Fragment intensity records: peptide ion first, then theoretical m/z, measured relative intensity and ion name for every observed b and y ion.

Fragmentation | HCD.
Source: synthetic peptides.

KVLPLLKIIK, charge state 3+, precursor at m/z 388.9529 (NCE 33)
147.113 100 y1
228.171 4 b2
251.192 15 y4(2+)
260.197 8 y2
341.255 92 b3
412.802 15 y7(2+)
438.307 65 b4
501.376 96 y4
551.392 88 b5
614.460 58 y5
664.476 23 b6
727.544 12 y6
824.597 8 y7

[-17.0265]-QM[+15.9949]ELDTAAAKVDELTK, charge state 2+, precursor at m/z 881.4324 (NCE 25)
147.113 36 y1
248.160 68 y2
259.075 31 b2
361.245 29 y3
388.117 98 b3
487.779 3 y9(2+)
490.287 61 y4
501.201 46 b4
523.298 6 y10(2+)
573.822 100 y11(2+)
605.314 31 y5
616.228 35 b5
631.335 29 y12(2+)
687.877 36 y13(2+)
701.314 3 b13(2+)
704.383 39 y6
717.276 43 b6
752.399 14 y14(2+)
757.856 2 b14(2+)
788.313 18 b7
808.380 16 b15(2+)
832.477 53 y7
859.350 28 b8
903.515 58 y8
930.387 16 b9
974.552 67 y9
1045.589 46 y10
1146.636 46 y11
1157.551 9 b11
1261.663 40 y12
1272.578 23 b12
1374.747 4 y13
1401.620 14 b13
1514.704 7 b14
1615.752 5 b15

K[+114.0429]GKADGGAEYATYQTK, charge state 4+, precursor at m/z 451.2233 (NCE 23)
147.113 4 y1
248.160 7 y2
250.153 4 b4(2+)
270.145 4 y4(2+)
307.666 10 b5(2+)
310.154 1 b9(3+)
320.669 20 y5(2+)
356.187 6 y6(2+)
364.688 2 b7(2+)
376.219 11 y3
400.206 13 b8(2+)
437.719 8 y7(2+)
464.728 66 b9(2+)
499.299 5 b4
537.759 5 y9(2+)
539.282 49 y4
546.259 43 b10(2+)
552.594 2 b15(3+)
581.778 12 b11(2+)
594.780 4 y11(2+)
614.326 6 b5
632.302 5 b12(2+)
640.330 100 y5
671.347 3 b6
711.367 28 y6
728.369 2 b7
799.406 11 b8
874.430 6 y7
928.448 31 b9

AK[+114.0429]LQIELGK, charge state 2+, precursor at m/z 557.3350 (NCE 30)
147.113 15 y1
204.134 26 y2
314.182 18 b2
317.218 21 y3
427.266 11 b3
446.261 20 y4
484.282 7 b8(2+)
521.816 17 y8(2+)
555.325 4 b4
559.345 19 y5
668.409 5 b5
687.404 28 y6
797.452 2 b6
800.488 100 y7
910.536 5 b7